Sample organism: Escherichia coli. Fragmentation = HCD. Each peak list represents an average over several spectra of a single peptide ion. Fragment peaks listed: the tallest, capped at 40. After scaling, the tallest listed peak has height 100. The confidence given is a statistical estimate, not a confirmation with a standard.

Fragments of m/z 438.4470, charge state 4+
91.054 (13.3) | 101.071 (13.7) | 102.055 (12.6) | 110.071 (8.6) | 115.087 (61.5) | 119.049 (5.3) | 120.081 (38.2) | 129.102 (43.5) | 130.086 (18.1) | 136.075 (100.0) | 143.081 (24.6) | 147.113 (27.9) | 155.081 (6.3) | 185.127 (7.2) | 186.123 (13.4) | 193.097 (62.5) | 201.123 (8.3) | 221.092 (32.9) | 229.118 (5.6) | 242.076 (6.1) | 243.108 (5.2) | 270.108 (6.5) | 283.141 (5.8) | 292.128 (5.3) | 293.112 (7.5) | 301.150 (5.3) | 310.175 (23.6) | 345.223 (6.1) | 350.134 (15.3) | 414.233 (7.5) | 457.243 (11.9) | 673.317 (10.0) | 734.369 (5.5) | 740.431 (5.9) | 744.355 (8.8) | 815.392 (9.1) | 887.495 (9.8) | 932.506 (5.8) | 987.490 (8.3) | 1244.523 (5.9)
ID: DITLAM(ox)DC(cam)AASEFYK, probability 99%
Elemental formula: C75H115N17O27S2; Theoretical neutral mass: 1749.7590 Da; Taxon: Escherichia coli; Stretches of unproven order: D1-I2, T3-C8, S11-E12
Fragment matches: immonium E = 102.055, immonium F = 120.081, y1-H2O = 129.102, y1-NH3 = 130.086, immonium Y = 136.075, y1 = 147.113, a2 = 201.123, b2 = 229.118, y2 = 310.175, y3 = 457.243, y5 = 673.317, y6 = 744.355, y7 = 815.392, y11-CH4SO = 1244.523